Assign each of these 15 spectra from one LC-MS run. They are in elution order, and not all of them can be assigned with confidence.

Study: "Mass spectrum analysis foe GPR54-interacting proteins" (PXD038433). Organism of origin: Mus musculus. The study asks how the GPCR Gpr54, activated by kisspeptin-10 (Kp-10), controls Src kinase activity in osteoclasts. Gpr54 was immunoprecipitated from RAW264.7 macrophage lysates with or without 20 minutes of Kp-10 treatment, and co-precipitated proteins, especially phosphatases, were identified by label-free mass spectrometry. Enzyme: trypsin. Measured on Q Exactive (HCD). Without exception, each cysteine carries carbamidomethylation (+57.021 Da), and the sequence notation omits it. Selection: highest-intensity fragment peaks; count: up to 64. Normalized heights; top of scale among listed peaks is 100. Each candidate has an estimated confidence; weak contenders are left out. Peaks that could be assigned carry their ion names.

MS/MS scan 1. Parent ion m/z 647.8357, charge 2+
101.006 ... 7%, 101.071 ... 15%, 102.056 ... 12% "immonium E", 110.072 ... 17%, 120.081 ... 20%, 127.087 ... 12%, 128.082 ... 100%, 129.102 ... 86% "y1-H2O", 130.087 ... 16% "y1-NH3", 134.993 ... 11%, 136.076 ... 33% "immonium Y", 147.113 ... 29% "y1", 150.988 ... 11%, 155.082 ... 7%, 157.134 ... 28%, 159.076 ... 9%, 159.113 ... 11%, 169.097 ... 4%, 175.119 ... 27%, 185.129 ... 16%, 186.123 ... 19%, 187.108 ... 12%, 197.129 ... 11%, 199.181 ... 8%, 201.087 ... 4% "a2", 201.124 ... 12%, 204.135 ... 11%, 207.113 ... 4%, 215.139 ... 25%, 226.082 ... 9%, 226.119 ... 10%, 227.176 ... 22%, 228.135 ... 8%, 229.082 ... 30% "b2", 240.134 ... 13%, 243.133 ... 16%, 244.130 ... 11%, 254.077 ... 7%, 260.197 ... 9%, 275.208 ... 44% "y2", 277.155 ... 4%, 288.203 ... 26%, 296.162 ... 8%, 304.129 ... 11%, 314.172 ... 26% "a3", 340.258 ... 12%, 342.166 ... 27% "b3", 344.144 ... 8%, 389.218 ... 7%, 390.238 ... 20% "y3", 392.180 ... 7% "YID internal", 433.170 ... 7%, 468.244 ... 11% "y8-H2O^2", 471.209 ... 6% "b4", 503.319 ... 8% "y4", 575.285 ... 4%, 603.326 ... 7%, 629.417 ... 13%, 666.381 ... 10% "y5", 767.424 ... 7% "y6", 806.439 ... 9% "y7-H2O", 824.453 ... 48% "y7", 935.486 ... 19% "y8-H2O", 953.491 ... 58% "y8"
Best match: [+27.9949]-EAIEGTYIDKK (0.90)

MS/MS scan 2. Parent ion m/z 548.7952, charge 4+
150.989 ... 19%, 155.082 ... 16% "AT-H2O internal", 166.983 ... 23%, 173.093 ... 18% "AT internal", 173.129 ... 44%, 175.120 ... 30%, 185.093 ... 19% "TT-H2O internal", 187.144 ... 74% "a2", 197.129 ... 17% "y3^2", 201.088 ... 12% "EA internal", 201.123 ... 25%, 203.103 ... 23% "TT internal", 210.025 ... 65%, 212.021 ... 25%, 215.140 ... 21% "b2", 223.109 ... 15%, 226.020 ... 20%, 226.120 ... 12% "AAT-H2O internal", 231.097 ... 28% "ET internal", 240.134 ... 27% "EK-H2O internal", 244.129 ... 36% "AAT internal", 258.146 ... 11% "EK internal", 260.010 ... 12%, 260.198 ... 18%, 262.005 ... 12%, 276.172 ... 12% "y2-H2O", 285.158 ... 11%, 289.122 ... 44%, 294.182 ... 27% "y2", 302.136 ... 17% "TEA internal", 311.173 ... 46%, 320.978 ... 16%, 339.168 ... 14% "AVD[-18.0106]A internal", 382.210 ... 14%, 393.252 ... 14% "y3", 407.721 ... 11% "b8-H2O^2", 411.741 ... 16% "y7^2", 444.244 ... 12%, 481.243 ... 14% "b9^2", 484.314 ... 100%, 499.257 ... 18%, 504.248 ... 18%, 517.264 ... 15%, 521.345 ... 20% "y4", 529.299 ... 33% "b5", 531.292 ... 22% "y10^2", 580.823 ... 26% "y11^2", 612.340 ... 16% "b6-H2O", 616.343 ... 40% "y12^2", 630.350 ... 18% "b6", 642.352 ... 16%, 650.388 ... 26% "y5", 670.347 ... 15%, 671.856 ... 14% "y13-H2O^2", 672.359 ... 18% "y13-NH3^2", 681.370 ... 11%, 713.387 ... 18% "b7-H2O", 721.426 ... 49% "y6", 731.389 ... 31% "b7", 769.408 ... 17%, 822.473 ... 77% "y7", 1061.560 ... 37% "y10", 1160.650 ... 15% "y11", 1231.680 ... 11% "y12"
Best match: TLKGETTTEAVD[-18.0106]AATAEKVFK (0.85)

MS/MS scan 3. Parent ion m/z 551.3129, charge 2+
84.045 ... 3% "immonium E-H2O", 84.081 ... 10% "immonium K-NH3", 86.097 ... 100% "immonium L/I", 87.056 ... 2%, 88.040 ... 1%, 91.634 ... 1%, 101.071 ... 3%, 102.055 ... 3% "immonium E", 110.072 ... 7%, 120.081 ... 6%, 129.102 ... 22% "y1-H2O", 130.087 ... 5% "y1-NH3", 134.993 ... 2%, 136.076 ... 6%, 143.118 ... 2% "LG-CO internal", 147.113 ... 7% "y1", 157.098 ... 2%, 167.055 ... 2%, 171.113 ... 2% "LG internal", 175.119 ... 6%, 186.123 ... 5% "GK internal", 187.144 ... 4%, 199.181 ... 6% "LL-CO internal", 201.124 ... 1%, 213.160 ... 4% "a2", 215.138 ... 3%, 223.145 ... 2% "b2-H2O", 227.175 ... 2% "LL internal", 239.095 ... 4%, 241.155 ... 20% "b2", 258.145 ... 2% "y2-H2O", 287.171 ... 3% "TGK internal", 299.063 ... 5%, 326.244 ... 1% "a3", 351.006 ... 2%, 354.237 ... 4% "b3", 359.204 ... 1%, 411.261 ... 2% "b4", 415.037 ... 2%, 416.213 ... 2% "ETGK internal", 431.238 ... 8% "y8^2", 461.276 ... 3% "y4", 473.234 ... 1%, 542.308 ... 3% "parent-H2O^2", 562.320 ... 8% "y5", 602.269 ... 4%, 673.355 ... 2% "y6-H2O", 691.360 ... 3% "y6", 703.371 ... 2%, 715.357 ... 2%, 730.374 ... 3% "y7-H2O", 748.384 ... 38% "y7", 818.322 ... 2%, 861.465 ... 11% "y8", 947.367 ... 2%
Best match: [+27.9949]-VLLGETGKEK (0.85)

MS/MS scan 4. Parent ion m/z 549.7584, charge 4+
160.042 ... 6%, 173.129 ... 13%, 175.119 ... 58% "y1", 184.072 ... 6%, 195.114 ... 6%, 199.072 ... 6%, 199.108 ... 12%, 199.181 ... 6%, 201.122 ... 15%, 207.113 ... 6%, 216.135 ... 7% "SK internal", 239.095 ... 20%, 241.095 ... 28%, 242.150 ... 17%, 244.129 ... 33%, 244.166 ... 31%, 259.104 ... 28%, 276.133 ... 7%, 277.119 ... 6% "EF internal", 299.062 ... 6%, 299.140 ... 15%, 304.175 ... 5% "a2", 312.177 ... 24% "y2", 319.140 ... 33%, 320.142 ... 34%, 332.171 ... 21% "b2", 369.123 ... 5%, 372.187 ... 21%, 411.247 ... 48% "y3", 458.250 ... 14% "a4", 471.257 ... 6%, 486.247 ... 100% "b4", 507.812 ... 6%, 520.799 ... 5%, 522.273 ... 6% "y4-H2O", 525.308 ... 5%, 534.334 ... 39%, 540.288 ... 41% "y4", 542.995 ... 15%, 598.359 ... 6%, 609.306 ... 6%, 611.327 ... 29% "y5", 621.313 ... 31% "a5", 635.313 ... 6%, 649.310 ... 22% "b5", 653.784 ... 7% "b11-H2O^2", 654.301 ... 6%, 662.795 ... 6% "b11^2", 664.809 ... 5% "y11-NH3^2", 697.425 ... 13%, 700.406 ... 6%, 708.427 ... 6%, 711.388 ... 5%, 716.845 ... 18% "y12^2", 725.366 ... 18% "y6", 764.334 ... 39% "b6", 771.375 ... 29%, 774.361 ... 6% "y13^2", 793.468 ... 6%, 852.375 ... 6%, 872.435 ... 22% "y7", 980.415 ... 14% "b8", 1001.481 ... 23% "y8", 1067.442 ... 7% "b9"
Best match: [+27.9949]-RFPGYDSESKEFNAEVHR (0.85)

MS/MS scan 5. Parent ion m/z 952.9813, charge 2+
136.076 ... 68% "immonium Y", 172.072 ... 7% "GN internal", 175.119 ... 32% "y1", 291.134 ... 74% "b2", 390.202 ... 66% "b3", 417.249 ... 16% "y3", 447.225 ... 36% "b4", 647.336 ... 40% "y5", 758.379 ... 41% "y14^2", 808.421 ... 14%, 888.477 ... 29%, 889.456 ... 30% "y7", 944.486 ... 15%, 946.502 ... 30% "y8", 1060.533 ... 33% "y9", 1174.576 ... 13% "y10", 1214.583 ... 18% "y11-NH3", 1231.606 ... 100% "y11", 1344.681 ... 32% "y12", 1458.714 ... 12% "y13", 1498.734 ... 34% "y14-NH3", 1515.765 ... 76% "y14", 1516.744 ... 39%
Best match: [+27.9949]-VYVGNLGNNGNKTELER (0.90)

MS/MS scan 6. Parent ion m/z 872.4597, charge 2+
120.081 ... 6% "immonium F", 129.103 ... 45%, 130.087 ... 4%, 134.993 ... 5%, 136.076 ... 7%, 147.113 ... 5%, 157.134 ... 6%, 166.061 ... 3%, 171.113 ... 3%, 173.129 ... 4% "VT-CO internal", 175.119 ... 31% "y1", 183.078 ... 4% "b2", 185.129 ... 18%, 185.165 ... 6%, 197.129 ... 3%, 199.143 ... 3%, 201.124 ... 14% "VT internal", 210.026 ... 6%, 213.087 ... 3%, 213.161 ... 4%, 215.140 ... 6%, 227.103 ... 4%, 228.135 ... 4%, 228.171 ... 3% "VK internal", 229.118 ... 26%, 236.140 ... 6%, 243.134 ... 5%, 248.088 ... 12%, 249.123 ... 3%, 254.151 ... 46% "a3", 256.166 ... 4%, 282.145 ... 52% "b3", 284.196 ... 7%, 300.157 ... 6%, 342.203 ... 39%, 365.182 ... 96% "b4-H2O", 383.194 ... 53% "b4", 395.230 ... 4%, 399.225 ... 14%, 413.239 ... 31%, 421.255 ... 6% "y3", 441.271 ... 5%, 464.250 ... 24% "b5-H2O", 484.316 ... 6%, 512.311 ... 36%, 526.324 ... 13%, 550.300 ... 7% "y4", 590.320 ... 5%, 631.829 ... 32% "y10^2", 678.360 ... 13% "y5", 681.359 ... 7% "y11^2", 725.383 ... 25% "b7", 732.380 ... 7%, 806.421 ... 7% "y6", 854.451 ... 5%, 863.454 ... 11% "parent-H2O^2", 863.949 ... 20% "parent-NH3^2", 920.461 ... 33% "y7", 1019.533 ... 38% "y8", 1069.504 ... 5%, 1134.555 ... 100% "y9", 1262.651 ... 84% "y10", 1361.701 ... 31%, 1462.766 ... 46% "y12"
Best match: [+27.9949]-PGVTVKDVNQQEFVR (0.90)

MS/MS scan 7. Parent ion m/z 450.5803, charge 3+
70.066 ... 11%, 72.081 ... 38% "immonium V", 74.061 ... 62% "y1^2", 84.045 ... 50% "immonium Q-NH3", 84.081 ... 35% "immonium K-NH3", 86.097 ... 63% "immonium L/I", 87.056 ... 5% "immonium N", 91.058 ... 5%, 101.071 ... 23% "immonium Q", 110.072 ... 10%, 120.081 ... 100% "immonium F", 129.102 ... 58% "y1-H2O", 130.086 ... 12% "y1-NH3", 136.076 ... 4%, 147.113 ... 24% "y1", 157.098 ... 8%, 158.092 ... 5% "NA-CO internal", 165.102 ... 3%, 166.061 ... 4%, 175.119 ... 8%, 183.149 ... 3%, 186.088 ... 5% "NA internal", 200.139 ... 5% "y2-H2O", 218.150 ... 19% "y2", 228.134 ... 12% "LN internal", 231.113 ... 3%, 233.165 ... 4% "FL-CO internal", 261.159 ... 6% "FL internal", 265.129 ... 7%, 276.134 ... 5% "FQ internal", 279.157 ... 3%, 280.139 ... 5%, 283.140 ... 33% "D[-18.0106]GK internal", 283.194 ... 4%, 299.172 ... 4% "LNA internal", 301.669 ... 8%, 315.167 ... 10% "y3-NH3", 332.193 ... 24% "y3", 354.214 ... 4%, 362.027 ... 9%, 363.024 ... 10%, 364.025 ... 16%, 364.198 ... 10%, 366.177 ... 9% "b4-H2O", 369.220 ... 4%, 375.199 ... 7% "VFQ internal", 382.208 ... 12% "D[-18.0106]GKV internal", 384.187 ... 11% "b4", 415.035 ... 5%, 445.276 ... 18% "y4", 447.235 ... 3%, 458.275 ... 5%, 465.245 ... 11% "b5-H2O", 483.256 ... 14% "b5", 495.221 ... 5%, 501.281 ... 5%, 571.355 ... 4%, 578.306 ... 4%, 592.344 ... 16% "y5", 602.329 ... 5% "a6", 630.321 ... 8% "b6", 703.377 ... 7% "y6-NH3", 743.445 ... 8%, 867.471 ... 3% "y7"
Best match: TD[-18.0106]GKVFQFLNAK (0.60); or T[-18.0106]DGKVFQFLNAK (0.25)

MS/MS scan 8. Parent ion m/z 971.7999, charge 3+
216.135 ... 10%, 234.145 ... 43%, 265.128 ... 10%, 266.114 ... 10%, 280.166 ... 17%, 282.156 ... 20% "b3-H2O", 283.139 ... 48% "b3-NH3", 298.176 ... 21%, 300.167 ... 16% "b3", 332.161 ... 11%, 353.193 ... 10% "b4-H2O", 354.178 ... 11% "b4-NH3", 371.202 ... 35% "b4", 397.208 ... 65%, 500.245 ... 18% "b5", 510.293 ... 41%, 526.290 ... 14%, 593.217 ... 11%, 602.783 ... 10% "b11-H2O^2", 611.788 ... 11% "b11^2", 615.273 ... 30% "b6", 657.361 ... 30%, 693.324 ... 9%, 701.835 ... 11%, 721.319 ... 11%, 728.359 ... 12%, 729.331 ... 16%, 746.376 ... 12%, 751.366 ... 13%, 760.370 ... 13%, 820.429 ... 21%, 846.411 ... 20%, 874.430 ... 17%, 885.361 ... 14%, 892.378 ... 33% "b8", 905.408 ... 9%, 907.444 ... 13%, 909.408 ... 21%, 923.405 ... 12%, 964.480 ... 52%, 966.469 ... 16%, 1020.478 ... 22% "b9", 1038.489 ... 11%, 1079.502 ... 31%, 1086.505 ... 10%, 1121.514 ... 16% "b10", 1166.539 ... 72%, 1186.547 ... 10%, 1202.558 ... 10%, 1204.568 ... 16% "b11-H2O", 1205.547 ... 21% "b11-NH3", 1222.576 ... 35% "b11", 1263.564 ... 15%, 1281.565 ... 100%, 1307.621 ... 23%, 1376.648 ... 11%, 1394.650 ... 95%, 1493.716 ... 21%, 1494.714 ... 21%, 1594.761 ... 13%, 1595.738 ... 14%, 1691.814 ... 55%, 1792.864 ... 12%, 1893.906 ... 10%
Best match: NGKAEDNYKTTPAVLDSDGSYFLYN[+0.9840]K via the M+2 peak (0.65); or NGKAEDNYKTTPAVLDSDGSYFLYNK via the M+3 peak (0.20)

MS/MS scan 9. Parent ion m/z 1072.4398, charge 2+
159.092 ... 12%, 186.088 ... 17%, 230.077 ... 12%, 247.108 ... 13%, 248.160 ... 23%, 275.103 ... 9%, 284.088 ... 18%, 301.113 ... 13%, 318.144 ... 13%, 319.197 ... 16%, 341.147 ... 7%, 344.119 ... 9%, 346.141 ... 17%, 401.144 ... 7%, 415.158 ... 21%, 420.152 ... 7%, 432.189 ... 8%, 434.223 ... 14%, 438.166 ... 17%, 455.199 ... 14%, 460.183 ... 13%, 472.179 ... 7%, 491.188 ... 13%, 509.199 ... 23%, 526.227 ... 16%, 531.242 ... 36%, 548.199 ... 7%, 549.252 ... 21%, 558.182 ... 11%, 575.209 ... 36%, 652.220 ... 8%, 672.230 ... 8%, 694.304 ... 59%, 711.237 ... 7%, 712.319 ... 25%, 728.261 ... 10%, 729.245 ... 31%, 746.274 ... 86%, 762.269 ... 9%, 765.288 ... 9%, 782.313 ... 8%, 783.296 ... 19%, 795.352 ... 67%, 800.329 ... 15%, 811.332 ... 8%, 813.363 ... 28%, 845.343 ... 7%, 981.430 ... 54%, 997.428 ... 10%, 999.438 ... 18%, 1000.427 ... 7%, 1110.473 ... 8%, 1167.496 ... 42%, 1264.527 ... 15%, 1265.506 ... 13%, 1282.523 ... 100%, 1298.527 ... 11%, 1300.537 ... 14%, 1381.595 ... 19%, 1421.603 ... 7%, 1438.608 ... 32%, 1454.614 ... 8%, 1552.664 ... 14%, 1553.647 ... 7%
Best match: not identified

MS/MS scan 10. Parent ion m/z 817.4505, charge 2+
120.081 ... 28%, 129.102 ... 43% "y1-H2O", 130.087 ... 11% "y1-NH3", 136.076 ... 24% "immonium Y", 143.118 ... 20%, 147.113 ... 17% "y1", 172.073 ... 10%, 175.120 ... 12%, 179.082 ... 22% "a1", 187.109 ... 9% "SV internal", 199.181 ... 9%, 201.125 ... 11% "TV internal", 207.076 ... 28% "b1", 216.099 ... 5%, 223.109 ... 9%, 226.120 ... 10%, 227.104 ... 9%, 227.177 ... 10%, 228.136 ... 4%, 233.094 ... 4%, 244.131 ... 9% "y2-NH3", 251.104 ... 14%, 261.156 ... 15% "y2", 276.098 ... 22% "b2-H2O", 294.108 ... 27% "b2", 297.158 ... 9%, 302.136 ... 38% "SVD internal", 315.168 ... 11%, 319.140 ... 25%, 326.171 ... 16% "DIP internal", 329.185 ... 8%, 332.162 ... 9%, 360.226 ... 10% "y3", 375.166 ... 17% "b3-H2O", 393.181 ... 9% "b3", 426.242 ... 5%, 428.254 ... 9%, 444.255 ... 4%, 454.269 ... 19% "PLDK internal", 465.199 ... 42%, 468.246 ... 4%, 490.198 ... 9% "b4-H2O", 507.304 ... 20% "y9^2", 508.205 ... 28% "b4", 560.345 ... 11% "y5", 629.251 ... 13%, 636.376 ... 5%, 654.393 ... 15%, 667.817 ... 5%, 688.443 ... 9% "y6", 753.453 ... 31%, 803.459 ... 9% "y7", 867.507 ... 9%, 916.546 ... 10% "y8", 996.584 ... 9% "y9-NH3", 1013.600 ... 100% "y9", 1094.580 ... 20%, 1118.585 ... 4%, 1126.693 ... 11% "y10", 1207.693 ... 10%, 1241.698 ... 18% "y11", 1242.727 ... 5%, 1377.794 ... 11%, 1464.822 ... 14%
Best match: [+43.0058]-YSVDIPLDKTVVNK (0.85)

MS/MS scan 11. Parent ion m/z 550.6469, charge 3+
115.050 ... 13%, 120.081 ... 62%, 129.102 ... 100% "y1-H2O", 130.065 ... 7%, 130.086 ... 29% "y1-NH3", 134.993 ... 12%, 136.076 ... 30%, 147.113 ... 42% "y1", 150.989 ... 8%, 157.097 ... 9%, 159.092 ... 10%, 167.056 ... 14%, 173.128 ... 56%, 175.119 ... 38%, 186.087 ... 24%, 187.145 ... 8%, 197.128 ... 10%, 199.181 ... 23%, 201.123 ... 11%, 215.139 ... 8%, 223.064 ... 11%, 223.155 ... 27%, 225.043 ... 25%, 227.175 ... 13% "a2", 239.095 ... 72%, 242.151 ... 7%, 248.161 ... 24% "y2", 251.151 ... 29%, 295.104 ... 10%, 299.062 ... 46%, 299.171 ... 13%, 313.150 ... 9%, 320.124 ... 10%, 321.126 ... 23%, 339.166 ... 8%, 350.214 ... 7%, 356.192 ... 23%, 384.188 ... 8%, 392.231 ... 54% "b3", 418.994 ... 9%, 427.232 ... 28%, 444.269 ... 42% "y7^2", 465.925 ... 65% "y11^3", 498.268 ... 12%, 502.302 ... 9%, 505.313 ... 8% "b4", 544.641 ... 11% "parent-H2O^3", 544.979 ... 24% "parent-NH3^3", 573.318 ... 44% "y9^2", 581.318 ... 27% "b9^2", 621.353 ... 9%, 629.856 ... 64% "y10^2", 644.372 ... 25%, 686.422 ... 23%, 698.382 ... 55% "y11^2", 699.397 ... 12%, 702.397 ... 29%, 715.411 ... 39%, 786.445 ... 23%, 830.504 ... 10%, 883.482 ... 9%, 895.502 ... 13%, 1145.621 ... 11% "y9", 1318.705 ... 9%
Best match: [+27.9949]-LLHIEELRELQTK (0.85)

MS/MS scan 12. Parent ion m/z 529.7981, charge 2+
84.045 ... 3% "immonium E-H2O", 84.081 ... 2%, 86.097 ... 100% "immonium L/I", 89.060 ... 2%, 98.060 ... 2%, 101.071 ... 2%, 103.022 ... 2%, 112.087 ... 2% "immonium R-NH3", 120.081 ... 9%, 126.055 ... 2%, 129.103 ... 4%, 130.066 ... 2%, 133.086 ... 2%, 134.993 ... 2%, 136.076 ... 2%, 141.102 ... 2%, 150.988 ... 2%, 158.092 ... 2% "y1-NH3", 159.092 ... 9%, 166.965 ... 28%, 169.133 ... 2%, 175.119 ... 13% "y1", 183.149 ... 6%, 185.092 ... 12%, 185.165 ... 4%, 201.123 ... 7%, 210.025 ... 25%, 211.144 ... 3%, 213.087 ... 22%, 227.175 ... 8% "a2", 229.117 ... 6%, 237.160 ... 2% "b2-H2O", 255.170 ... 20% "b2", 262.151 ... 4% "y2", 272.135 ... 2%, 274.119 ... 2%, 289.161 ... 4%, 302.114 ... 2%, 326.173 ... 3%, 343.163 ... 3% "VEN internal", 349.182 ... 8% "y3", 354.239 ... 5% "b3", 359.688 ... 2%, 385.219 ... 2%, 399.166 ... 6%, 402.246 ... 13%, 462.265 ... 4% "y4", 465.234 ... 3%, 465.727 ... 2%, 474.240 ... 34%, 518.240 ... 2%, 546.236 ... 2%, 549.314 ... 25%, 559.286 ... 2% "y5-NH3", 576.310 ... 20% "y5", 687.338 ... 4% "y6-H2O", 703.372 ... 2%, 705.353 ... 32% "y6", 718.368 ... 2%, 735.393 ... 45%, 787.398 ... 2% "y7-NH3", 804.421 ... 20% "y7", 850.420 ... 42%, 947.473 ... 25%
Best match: [+27.9949]-LIVENLSSR (0.85)

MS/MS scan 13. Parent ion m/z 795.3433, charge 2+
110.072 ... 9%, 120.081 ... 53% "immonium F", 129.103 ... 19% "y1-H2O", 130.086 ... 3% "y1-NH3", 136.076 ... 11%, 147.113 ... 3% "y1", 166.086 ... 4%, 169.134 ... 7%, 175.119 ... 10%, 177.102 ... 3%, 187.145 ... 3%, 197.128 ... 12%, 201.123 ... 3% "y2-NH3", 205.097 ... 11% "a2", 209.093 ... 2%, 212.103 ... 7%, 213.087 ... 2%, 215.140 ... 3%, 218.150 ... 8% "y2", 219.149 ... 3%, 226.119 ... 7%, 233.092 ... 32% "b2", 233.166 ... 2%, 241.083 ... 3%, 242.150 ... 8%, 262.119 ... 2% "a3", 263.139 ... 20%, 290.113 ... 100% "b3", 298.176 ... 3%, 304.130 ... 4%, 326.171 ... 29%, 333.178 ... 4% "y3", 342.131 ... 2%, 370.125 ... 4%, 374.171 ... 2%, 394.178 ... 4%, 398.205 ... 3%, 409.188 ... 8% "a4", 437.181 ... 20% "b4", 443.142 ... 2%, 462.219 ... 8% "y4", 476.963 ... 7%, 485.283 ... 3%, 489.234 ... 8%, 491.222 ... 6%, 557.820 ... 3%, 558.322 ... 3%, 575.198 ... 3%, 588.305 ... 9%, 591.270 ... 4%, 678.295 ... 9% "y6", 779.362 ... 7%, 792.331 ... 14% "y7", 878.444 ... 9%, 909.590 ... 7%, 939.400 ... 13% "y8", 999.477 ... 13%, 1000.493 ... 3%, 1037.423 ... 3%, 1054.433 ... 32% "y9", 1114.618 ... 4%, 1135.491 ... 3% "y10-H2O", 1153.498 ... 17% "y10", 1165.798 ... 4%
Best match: [+27.9949]-GFGFVDFNSEEDAK (0.90)

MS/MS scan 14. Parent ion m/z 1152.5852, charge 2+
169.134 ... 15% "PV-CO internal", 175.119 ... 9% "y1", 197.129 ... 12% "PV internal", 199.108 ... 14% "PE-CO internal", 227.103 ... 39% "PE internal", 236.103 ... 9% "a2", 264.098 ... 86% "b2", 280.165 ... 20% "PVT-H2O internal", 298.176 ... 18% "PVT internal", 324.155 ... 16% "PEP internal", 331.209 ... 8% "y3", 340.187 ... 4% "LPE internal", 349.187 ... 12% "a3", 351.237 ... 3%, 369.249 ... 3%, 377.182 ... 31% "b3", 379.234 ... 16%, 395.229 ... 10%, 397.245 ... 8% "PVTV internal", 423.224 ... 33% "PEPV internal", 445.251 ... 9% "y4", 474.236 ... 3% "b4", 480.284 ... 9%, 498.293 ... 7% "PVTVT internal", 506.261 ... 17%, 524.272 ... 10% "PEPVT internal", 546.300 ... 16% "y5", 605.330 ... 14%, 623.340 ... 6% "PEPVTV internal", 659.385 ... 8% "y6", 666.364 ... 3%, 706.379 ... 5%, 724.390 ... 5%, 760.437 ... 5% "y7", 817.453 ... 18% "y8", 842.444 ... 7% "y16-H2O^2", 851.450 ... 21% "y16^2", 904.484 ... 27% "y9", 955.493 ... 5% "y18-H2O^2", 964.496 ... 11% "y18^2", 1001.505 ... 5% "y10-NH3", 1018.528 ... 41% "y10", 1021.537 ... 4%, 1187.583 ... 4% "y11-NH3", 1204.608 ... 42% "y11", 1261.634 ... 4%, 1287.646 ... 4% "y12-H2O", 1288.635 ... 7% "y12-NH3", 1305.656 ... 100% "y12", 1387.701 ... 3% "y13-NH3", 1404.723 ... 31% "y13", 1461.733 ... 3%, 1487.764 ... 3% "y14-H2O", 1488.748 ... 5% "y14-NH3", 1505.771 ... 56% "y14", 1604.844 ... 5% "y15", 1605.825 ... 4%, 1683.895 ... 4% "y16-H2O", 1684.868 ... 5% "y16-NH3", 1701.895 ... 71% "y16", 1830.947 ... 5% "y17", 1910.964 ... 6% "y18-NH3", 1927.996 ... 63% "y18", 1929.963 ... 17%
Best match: [+43.0058]-GYLPEPVTVTWNSGTLTNGVR (0.85)

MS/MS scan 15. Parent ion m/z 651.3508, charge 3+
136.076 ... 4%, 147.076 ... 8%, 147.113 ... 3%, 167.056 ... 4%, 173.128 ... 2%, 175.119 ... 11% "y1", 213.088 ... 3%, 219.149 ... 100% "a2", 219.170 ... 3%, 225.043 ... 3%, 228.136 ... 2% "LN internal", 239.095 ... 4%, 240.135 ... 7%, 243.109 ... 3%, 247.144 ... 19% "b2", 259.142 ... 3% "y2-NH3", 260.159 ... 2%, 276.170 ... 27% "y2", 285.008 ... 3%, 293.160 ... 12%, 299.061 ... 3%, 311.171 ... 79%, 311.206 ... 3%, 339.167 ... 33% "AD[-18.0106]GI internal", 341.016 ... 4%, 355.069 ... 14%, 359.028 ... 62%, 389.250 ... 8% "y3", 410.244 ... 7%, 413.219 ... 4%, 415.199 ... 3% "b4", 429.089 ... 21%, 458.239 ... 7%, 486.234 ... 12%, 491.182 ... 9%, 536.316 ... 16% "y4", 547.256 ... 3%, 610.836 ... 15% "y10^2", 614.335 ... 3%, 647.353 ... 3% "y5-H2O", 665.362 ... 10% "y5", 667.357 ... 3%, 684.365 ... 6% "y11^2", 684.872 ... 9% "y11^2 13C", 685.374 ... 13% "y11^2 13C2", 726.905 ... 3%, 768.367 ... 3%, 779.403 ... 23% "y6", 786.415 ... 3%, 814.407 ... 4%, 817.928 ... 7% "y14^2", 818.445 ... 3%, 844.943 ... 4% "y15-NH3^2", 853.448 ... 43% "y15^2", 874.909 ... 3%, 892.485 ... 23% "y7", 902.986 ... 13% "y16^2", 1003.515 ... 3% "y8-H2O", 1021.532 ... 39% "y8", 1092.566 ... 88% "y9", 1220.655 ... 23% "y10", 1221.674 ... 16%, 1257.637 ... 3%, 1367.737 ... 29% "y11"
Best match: FVAD[-18.0106]GIFKAELNEFLTR (0.90)